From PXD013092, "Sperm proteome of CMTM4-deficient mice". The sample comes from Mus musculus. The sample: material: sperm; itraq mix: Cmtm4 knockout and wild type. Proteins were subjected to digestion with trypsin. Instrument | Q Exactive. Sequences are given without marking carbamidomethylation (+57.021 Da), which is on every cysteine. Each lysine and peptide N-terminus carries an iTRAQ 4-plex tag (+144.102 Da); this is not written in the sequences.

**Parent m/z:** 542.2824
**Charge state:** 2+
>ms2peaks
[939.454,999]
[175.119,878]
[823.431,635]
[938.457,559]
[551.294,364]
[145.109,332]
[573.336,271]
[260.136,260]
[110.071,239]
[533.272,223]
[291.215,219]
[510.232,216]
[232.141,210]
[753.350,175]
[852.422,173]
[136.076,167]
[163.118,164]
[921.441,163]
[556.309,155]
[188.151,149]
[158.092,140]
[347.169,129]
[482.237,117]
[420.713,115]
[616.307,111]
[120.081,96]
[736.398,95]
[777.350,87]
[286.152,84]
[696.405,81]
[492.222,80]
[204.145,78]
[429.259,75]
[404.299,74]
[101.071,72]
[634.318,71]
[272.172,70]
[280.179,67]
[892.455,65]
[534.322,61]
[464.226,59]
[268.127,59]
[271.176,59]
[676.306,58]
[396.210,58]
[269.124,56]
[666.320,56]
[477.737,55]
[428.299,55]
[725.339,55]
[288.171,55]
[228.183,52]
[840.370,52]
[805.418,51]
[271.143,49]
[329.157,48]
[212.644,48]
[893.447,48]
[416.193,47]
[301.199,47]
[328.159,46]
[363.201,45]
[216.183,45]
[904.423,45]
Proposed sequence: SVSDTFQR (confidence 99%)
Formula: C43[13C]3H74N13[15N]O16; Monoisotopic mass: 1082.5478 Da; Precursor error: +2.2 ppm; Backbone bonds with an ion: 6 of 7; Protein's organism: Mus musculus; Residues whose order the peaks leave open: F6-Q7
Peak labels: 175.119 is y1; 551.294 is y4; 145.109 is cleaved tag; 533.272 is b4; 232.141 is b1; 753.350 is y6; 852.422 is y7; 158.092 is y1-17; 616.307 is b5-18; 120.081 is immonium F; 286.152 is y2-17; 204.145 is a1; 101.071 is immonium Q; 634.318 is b5; 666.320 is y5